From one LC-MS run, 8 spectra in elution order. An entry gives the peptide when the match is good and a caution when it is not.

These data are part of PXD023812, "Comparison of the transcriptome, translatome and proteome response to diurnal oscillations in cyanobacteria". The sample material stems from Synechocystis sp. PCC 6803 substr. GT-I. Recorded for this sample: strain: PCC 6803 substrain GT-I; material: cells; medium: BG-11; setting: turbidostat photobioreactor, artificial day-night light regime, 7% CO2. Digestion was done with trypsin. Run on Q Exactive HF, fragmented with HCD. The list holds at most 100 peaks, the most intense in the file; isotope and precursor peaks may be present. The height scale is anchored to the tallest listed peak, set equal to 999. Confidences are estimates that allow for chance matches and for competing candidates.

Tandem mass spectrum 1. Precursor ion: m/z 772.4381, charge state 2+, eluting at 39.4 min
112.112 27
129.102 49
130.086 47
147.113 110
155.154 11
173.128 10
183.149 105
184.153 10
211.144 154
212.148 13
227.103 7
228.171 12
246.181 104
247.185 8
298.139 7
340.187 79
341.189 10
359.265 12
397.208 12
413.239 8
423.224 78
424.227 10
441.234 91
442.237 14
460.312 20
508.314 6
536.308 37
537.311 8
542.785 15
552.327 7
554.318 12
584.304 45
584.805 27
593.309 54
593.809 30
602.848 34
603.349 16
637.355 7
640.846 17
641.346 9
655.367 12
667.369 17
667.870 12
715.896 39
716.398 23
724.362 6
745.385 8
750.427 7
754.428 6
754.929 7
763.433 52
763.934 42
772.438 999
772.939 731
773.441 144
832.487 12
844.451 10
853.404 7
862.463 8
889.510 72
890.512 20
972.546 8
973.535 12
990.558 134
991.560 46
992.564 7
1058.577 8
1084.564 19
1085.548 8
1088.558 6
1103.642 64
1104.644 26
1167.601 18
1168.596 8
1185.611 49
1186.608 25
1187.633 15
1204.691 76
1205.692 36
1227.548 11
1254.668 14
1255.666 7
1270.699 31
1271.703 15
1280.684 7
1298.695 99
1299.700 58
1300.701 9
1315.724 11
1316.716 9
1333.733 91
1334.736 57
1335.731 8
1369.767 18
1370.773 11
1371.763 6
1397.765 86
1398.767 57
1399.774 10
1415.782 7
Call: [Delta:H(2)C(2)]-IAETLTGSRETIVK
Reliability: 0.90
Modified residues: an acetaldehyde adduct on the N-terminus
Theoretical neutral mass: 1542.8617 Da
Measured neutral mass: 1542.862 Da
Assigned peaks: [(112.112, "a1"), (129.102, "y1-H2O"), (130.086, "y1-NH3"), (147.113, "y1"), (183.149, "a2"), (184.153, "a2 M+1"), (211.144, "b2"), (212.148, "b2 M+1"), (228.171, "y2-H2O"), (246.181, "y2"), (247.185, "y2 M+1"), (340.187, "b3"), (341.189, "b3 M+1"), (359.265, "y3"), (413.239, "a4"), (423.224, "b4-H2O"), (424.227, "b4-H2O M+1"), (441.234, "b4"), (442.237, "b4 M+1"), (460.312, "y4"), (536.308, "b5-H2O"), (537.311, "b5-H2O M+1"), (542.785, "b10++"), (552.327, "y10++"), (554.318, "b5"), (584.304, "b11-H2O++"), (584.805, "b11-H2O++ M+1"), (593.309, "b11++"), (593.809, "b11++ M+1"), (602.848, "y11++"), (603.349, "y11++ M+1"), (637.355, "b6-H2O"), (640.846, "b12-H2O++"), (641.346, "b12-H2O++ M+1"), (655.367, "b6"), (667.369, "y12++"), (667.870, "y12++ M+1"), (763.433, "parent-H2O++"), (763.934, "parent-H2O++ M+1"), (772.438, "parent++"), (772.939, "parent++ M+1"), (773.441, "parent++ M+2"), (832.487, "y7"), (889.510, "y8"), (890.512, "y8 M+1"), (972.546, "y9-H2O"), (973.535, "y9-NH3"), (990.558, "y9"), (991.560, "y9 M+1"), (992.564, "y9 M+2"), (1084.564, "b10"), (1103.642, "y10"), (1104.644, "y10 M+1"), (1167.601, "b11-H2O"), (1168.596, "b11-H2O M+1"), (1185.611, "b11"), (1186.608, "b11 M+1"), (1204.691, "y11"), (1205.692, "y11 M+1"), (1270.699, "a12"), (1271.703, "a12 M+1"), (1280.684, "b12-H2O"), (1298.695, "b12"), (1299.700, "b12 M+1"), (1300.701, "b12 M+2"), (1315.724, "y12-H2O"), (1316.716, "y12-H2O M+1"), (1333.733, "y12"), (1334.736, "y12 M+1"), (1335.731, "y12 M+2"), (1369.767, "a13"), (1370.773, "a13 M+1"), (1397.765, "b13"), (1398.767, "b13 M+1"), (1399.774, "b13 M+2")]

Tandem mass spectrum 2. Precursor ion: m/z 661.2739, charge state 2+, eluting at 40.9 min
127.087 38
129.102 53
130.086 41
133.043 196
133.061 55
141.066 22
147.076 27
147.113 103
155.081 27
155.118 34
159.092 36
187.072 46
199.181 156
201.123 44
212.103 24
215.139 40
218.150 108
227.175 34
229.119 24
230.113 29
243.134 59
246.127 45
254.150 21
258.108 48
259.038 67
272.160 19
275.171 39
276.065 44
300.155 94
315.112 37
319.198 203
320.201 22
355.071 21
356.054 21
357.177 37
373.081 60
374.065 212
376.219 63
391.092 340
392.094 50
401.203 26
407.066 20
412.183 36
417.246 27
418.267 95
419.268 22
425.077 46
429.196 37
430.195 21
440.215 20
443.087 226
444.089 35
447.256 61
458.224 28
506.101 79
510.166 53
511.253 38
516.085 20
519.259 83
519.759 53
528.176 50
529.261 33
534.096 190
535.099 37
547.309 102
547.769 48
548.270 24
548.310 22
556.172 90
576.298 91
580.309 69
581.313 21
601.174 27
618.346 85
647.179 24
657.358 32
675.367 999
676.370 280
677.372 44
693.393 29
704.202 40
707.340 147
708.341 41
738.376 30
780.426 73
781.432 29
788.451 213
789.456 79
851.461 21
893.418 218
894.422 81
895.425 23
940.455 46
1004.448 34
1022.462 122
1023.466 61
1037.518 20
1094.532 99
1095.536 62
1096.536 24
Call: C[Pyro-carbamidomethyl]DDC[Carbamidomethyl]IGAEVTAK
Reliability: 0.75
Other candidates: something unlisted, 0.25
Measured neutral mass: 1320.533 Da
Assigned peaks: [(129.102, "y1-H2O"), (130.086, "y1-NH3"), (133.043, "C(cam) immonium"), (147.113, "y1"), (201.123, "y2-NH3"), (218.150, "y2"), (254.150, "internal-VTA-H2O"), (258.108, "internal-GAE"), (259.038, "b2"), (272.160, "internal-VTA"), (300.155, "internal-AEV"), (319.198, "y3"), (320.201, "y3 M+1"), (356.054, "b3-H2O"), (357.177, "internal-GAEV"), (374.065, "b3"), (391.092, "internal-DDC[Carbamidomethyl]"), (392.094, "internal-DDC[Carbamidomethyl] M+1"), (401.203, "internal-AEVT"), (418.267, "y4"), (419.268, "y4 M+1"), (506.101, "a4"), (516.085, "b4-H2O"), (534.096, "b4"), (535.099, "b4 M+1"), (547.309, "y5"), (548.310, "y5 M+1"), (618.346, "y6"), (647.179, "b5"), (657.358, "y7-H2O"), (675.367, "y7"), (676.370, "y7 M+1"), (677.372, "y7 M+2"), (704.202, "b6"), (788.451, "y8"), (789.456, "y8 M+1")]

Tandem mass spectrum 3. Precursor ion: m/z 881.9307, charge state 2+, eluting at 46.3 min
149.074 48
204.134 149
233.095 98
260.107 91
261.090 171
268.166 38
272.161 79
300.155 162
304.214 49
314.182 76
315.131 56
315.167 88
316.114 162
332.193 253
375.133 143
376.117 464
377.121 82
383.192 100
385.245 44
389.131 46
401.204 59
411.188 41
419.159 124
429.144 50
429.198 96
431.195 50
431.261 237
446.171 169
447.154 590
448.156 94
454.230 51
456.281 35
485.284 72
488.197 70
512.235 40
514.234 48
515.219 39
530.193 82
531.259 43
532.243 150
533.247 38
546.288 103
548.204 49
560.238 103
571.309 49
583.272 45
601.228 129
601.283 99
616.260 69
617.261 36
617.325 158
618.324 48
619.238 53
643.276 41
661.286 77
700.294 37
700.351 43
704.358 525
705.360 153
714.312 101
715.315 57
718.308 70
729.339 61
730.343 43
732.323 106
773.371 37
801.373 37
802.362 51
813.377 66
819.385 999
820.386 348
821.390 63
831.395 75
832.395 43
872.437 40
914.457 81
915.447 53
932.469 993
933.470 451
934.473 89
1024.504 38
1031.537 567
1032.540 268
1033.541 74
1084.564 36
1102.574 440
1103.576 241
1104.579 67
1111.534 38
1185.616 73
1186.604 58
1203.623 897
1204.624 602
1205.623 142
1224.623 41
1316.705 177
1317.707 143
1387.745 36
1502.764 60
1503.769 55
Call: MQ[Deamidated]DAITAVIN[Deamidated]SADVQGK
Reliability: 0.98
Modified residues: deamidation on Q2 and deamidation on N10
Theoretical neutral mass: 1761.8455 Da
Measured neutral mass: 1761.847 Da
Assigned peaks: [(204.134, "y2"), (233.095, "a2"), (261.090, "b2"), (272.161, "internal-TAV"), (300.155, "internal-DAI"), (314.182, "y3-H2O"), (315.167, "y3-NH3"), (316.114, "internal-Q[Deamidated]DA"), (332.193, "y3"), (376.117, "b3"), (377.121, "b3 M+1"), (385.245, "internal-ITAV"), (389.131, "internal-N[Deamidated]SAD"), (401.204, "internal-DAIT"), (419.159, "a4"), (429.144, "b4-H2O"), (429.198, "internal-Q[Deamidated]DAI"), (431.261, "y4"), (447.154, "b4"), (448.156, "b4 M+1"), (532.243, "a5"), (533.247, "a5 M+1"), (546.288, "y5"), (560.238, "b5"), (617.325, "y6"), (618.324, "y6 M+1"), (643.276, "b6-H2O"), (661.286, "b6"), (704.358, "y7"), (705.360, "y7 M+1"), (714.312, "b7-H2O"), (715.315, "b7-H2O M+1"), (732.323, "b7"), (801.373, "y8-H2O"), (802.362, "y8-NH3"), (813.377, "b8-H2O"), (819.385, "y8"), (820.386, "y8 M+1"), (821.390, "y8 M+2"), (831.395, "b8"), (832.395, "b8 M+1"), (914.457, "y9-H2O"), (915.447, "y9-NH3"), (932.469, "y9"), (933.470, "y9 M+1"), (934.473, "y9 M+2"), (1031.537, "y10"), (1032.540, "y10 M+1"), (1033.541, "y10 M+2"), (1084.564, "y11-H2O"), (1102.574, "y11"), (1103.576, "y11 M+1"), (1104.579, "y11 M+2"), (1185.616, "y12-H2O"), (1186.604, "y12-NH3"), (1203.623, "y12"), (1204.624, "y12 M+1"), (1205.623, "y12 M+2"), (1316.705, "y13"), (1317.707, "y13 M+1"), (1387.745, "y14"), (1502.764, "y15"), (1503.769, "y15 M+1")]

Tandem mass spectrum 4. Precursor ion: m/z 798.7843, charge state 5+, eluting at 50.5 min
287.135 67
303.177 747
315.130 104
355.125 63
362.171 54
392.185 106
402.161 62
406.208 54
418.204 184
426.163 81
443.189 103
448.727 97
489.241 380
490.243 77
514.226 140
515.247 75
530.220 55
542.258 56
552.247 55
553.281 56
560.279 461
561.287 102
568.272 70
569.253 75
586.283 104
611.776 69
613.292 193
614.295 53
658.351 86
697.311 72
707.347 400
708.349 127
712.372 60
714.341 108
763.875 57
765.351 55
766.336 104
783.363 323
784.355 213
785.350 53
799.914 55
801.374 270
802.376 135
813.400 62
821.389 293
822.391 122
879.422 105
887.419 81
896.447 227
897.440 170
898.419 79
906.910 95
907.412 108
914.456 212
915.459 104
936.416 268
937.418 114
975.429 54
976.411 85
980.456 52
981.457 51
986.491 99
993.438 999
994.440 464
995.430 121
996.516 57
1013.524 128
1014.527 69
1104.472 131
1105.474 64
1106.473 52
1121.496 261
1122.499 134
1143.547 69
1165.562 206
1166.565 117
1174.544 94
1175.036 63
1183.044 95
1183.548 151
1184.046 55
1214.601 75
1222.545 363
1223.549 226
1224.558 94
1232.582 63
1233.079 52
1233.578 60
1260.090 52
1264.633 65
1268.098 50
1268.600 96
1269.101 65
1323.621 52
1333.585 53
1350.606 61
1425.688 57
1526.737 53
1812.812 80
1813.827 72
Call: ALTDNAQSLVN[Deamidated]GAAQAVYNKFPYTTQTQGN[Deamidated]NFAADQR
Reliability: 0.90
Modified residues: deamidation on N11 and deamidation on N30
Theoretical neutral mass: 3988.8828 Da
Measured neutral mass: 3988.885 Da
Assigned peaks: [(287.135, "internal-AQS"), (303.177, "y2"), (315.130, "internal-ADQ"), (362.171, "internal-PYT"), (402.161, "internal-TDNA"), (406.208, "internal-YNK"), (418.204, "y3"), (489.241, "y4"), (490.243, "y4 M+1"), (515.247, "b5"), (552.247, "y10-H2O++"), (560.279, "y5"), (561.287, "y5 M+1"), (568.272, "b6-H2O"), (569.253, "b6-NH3"), (586.283, "b6"), (611.776, "y11++"), (697.311, "b7-NH3"), (707.347, "y6"), (708.349, "y6 M+1"), (714.341, "b7"), (783.363, "b8-H2O"), (801.374, "b8"), (802.376, "b8 M+1"), (821.389, "y7"), (822.391, "y7 M+1"), (896.447, "b9-H2O"), (906.910, "y16++"), (907.412, "y16++ M+1"), (914.456, "b9"), (915.459, "b9 M+1"), (936.416, "y8"), (937.418, "y8 M+1"), (975.429, "y9-H2O"), (976.411, "y9-NH3"), (993.438, "y9"), (994.440, "y9 M+1"), (1013.524, "b10"), (1014.527, "b10 M+1"), (1104.472, "y10-NH3"), (1105.474, "y10-NH3 M+1"), (1106.473, "y10-NH3 M+2"), (1121.496, "y10"), (1122.499, "y10 M+1"), (1183.044, "y20++"), (1183.548, "y20++ M+1"), (1184.046, "y20++ M+2"), (1222.545, "y11"), (1223.549, "y11 M+1"), (1224.558, "y11 M+2"), (1232.582, "y21++"), (1233.079, "y21++ M+1"), (1233.578, "y21++ M+2"), (1268.098, "y22++"), (1268.600, "y22++ M+1"), (1269.101, "y22++ M+2"), (1323.621, "y23-NH3++"), (1333.585, "y12-NH3"), (1350.606, "y12"), (1526.737, "b16"), (1812.812, "y16"), (1813.827, "y16 M+1")]

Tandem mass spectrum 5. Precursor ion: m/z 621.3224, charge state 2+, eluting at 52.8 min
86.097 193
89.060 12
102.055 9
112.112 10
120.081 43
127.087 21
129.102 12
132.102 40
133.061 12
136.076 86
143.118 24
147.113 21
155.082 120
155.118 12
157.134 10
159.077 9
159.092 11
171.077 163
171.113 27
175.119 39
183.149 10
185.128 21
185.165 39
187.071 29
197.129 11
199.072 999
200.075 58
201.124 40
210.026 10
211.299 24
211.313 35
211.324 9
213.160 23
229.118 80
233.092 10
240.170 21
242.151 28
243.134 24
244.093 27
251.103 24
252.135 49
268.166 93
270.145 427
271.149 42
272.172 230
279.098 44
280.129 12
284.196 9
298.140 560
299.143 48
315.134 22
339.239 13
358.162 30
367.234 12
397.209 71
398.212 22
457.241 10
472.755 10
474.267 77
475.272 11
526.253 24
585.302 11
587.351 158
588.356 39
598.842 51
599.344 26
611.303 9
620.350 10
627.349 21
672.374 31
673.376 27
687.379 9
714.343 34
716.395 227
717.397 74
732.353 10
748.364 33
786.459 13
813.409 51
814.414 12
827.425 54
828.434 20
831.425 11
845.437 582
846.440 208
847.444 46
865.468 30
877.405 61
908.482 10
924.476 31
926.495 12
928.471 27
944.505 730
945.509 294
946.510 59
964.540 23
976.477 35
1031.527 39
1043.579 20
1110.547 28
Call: [Delta:H(2)C(2)]-DGVVEEIRGEL
Reliability: 0.80
Other candidates: something unlisted, 0.20
Measured neutral mass: 1240.630 Da
Assigned peaks: [(86.097, "L/I immonium"), (102.055, "E immonium"), (132.102, "y1"), (159.077, "internal-GE-CO"), (171.077, "a2"), (187.071, "internal-GE"), (199.072, "b2"), (200.075, "b2 M+1"), (201.124, "internal-VE-CO"), (229.118, "internal-VE"), (243.134, "y2-H2O"), (270.145, "a3"), (271.149, "a3 M+1"), (280.129, "b3-H2O"), (298.140, "b3"), (299.143, "b3 M+1"), (358.162, "internal-VEE"), (397.209, "b4"), (398.212, "b4 M+1"), (457.241, "y4-NH3"), (472.755, "y8++"), (474.267, "y4"), (475.272, "y4 M+1"), (526.253, "b5"), (587.351, "y5"), (588.356, "y5 M+1"), (716.395, "y6"), (717.397, "y6 M+1"), (827.425, "y7-H2O"), (828.434, "y7-H2O M+1"), (845.437, "y7"), (846.440, "y7 M+1"), (847.444, "y7 M+2"), (924.476, "b8"), (926.495, "y8-H2O"), (944.505, "y8"), (945.509, "y8 M+1"), (946.510, "y8 M+2"), (1043.579, "y9"), (1110.547, "b10")]

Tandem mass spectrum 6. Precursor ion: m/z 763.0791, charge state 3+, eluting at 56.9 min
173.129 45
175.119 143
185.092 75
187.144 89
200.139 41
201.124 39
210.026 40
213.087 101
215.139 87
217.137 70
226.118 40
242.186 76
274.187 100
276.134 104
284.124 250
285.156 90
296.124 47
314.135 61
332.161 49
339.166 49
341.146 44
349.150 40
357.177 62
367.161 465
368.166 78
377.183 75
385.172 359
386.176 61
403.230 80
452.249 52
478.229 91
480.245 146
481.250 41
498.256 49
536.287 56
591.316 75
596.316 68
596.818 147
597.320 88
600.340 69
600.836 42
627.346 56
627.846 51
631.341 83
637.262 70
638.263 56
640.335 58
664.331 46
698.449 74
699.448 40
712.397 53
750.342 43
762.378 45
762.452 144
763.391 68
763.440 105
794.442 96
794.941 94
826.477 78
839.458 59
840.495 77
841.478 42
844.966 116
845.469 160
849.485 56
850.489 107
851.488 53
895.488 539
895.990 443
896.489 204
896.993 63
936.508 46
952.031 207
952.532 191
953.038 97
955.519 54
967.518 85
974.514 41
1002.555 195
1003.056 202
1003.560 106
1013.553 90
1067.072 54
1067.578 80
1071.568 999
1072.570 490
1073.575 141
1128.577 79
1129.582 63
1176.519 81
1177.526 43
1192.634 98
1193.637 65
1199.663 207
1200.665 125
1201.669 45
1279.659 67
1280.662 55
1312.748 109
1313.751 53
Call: [Delta:H(2)C(2)]-AGETITTFQLKPETILDEVR
Reliability: 0.90
Modified residues: an acetaldehyde adduct on the N-terminus
Theoretical neutral mass: 2286.2107 Da
Measured neutral mass: 2286.215 Da
Assigned peaks: [(175.119, "y1"), (187.144, "internal-TI-CO"), (215.139, "internal-TI"), (242.186, "internal-LK"), (274.187, "y2"), (276.134, "internal-FQ"), (284.124, "b3"), (357.177, "a4"), (367.161, "b4-H2O"), (368.166, "b4-H2O M+1"), (377.183, "internal-TFQ"), (385.172, "b4"), (386.176, "b4 M+1"), (403.230, "y3"), (478.229, "internal-TTFQ"), (480.245, "b5-H2O"), (481.250, "b5-H2O M+1"), (498.256, "b5"), (536.287, "y9++"), (600.340, "y10++"), (631.341, "y5"), (712.397, "y12-NH3++"), (794.442, "y13++"), (794.941, "y13++ M+1"), (844.966, "y14++"), (845.469, "y7"), (895.488, "y15++"), (895.990, "y15++ M+1"), (896.489, "y15++ M+2"), (896.993, "y15++ M+3"), (952.031, "y16++"), (952.532, "y16++ M+1"), (953.038, "y16++ M+2"), (974.514, "y8"), (1002.555, "y17++"), (1003.056, "y17++ M+1"), (1003.560, "y17++ M+2"), (1067.072, "y18++"), (1067.578, "y18++ M+1"), (1071.568, "y9"), (1072.570, "y9 M+1"), (1073.575, "y9 M+2"), (1199.663, "y10"), (1200.665, "y10 M+1"), (1201.669, "y10 M+2"), (1312.748, "y11"), (1313.751, "y11 M+1")]

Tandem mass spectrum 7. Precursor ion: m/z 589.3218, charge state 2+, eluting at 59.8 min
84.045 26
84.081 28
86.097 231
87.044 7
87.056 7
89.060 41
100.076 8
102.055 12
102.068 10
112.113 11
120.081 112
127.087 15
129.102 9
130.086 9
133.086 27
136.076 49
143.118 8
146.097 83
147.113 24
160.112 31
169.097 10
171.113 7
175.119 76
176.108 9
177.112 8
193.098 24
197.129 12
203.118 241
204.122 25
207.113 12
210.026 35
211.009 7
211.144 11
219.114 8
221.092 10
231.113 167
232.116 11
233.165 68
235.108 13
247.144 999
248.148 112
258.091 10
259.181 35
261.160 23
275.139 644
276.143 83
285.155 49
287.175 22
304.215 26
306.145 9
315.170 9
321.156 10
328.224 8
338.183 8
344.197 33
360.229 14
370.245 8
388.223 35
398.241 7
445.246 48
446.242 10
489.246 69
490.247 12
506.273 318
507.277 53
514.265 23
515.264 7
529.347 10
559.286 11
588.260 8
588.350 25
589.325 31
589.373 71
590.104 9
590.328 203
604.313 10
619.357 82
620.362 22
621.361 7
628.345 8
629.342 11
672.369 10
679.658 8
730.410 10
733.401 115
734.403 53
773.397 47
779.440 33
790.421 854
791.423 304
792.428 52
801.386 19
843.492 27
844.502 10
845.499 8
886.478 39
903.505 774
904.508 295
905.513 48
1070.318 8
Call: [Delta:H(2)C(2)]-TFIGNLPAYR
Reliability: 0.70
Other candidates: something unlisted, 0.30
Measured neutral mass: 1176.629 Da
Assigned peaks: [(86.097, "L/I immonium"), (87.056, "N immonium"), (100.076, "a1"), (120.081, "F immonium"), (136.076, "Y immonium"), (143.118, "internal-IG-CO"), (169.097, "internal-PA"), (171.113, "internal-IG"), (175.119, "y1"), (207.113, "internal-AY-CO"), (211.144, "internal-LP"), (233.165, "internal-FI-CO"), (235.108, "internal-AY"), (247.144, "a2"), (248.148, "a2 M+1"), (261.160, "internal-FI"), (275.139, "b2"), (276.143, "b2 M+1"), (285.155, "internal-IGN"), (321.156, "y2-NH3"), (338.183, "y2"), (360.229, "a3"), (388.223, "b3"), (398.241, "internal-IGNL"), (445.246, "b4"), (489.246, "y4-NH3"), (490.247, "y4-NH3 M+1"), (506.273, "y4"), (507.277, "y4 M+1"), (559.286, "b5"), (589.325, "parent++"), (619.357, "y5"), (620.362, "y5 M+1"), (621.361, "y5 M+2"), (672.369, "b6"), (733.401, "y6"), (734.403, "y6 M+1"), (773.397, "y7-NH3"), (790.421, "y7"), (791.423, "y7 M+1"), (792.428, "y7 M+2"), (886.478, "y8-NH3"), (903.505, "y8"), (904.508, "y8 M+1"), (905.513, "y8 M+2")]

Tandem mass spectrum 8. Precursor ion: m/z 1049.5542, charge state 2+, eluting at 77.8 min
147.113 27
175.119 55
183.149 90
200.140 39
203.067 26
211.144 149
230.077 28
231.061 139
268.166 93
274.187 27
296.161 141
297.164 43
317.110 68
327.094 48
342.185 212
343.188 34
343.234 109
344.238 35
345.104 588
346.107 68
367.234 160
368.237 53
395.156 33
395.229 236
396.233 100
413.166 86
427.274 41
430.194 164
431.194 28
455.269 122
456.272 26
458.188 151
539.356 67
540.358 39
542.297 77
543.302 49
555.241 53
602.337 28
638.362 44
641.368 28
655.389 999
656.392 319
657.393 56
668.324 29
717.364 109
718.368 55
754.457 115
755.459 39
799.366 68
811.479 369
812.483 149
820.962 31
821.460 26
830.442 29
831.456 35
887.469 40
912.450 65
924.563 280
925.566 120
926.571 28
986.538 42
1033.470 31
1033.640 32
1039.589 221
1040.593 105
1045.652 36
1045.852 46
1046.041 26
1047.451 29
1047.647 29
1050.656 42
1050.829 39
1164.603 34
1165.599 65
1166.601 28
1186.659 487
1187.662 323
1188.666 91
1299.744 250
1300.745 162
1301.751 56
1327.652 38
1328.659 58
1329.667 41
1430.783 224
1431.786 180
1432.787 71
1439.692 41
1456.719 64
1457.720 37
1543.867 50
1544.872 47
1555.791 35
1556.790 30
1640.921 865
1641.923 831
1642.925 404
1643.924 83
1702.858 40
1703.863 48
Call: DN[Deamidated]NIPIMIFDLGVPGNIVR
Reliability: 0.75
Other candidates: DNN[Deamidated]IPIMIFDLGVPGNIVR, 0.20
Measured neutral mass: 2097.094 Da
Assigned peaks under the best match: [(175.119, "y1"), (183.149, "internal-IP-CO"), (203.067, "a2"), (211.144, "internal-IP"), (230.077, "internal-N[Deamidated]N"), (231.061, "b2"), (274.187, "y2"), (317.110, "a3"), (327.094, "b3-H2O"), (342.185, "internal-PIM"), (343.188, "internal-PIM M+1"), (345.104, "b3"), (346.107, "b3 M+1"), (367.234, "internal-LGVP"), (368.237, "internal-LGVP M+1"), (430.194, "a4"), (431.194, "a4 M+1"), (455.269, "internal-IPIM"), (456.272, "internal-IPIM M+1"), (458.188, "b4"), (555.241, "b5"), (602.337, "internal-PIMIF"), (638.362, "y6-NH3"), (641.368, "y12-H2O++"), (655.389, "y6"), (656.392, "y6 M+1"), (657.393, "y6 M+2"), (668.324, "b6"), (717.364, "internal-PIMIFD"), (718.368, "internal-PIMIFD M+1"), (754.457, "y7"), (755.459, "y7 M+1"), (799.366, "b7"), (811.479, "y8"), (812.483, "y8 M+1"), (820.962, "y15++"), (821.460, "y15++ M+1"), (912.450, "b8"), (924.563, "y9"), (925.566, "y9 M+1"), (926.571, "y9 M+2"), (1039.589, "y10"), (1040.593, "y10 M+1"), (1186.659, "y11"), (1187.662, "y11 M+1"), (1188.666, "y11 M+2"), (1299.744, "y12"), (1300.745, "y12 M+1"), (1301.751, "y12 M+2"), (1430.783, "y13"), (1431.786, "y13 M+1"), (1432.787, "y13 M+2"), (1543.867, "y14"), (1544.872, "y14 M+1"), (1640.921, "y15"), (1641.923, "y15 M+1"), (1642.925, "y15 M+2"), (1643.924, "y15 M+3")]